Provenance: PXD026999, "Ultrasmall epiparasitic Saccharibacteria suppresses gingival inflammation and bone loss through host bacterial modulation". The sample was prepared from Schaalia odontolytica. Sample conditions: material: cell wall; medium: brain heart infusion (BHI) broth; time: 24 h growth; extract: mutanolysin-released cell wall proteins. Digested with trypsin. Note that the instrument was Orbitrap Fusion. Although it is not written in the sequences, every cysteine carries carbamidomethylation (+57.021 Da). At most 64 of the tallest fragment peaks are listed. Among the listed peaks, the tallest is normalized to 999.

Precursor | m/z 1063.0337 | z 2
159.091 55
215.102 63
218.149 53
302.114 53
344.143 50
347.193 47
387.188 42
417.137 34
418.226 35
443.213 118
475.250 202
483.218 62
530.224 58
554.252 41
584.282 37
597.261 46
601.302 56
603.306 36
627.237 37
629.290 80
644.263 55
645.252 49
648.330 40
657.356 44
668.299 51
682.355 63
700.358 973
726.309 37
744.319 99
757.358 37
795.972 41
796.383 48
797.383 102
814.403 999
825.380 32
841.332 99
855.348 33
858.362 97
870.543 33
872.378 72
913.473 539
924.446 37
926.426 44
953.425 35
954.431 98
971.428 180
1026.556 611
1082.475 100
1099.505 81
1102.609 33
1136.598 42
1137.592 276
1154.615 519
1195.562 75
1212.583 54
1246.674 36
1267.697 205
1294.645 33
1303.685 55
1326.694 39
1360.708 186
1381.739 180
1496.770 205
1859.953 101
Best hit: VDLDWDNLQLVNPQGAEAK
Confidence in the match: very strong
Runners-up: none
PTMs: none
Formula: C93H145N25O32
Calculated mass: 2124.0487 Da
Explained intensity: 80%
Peak identities:
immonium W	159.091
b2+	215.102
y2+	218.149
DW internal	302.114
DLD internal	344.143
y3+	347.193
DWD internal	417.137
y4+	418.226
b4+	443.213
y5+	475.250
PQGAE internal	483.218
DLDW internal	530.224
PQGAEA internal	554.252
y6+	603.306
b5+	629.290
y7-H2O+	682.355
y7+	700.358
b6-H2O+	726.309
b6+	744.319
y8-NH3+	797.383
y8+	814.403
b7-NH3+	841.332
b7+	858.362
y9+	913.473
b8-H2O+	953.425
y10+	1026.556
b9-NH3+	1082.475
b9+	1099.505
y11-H2O+	1136.598
y11-NH3+	1137.592
y11+	1154.615
b10-NH3+	1195.562
b10+	1212.583
y12+	1267.697
y13+	1381.739
y14+	1496.770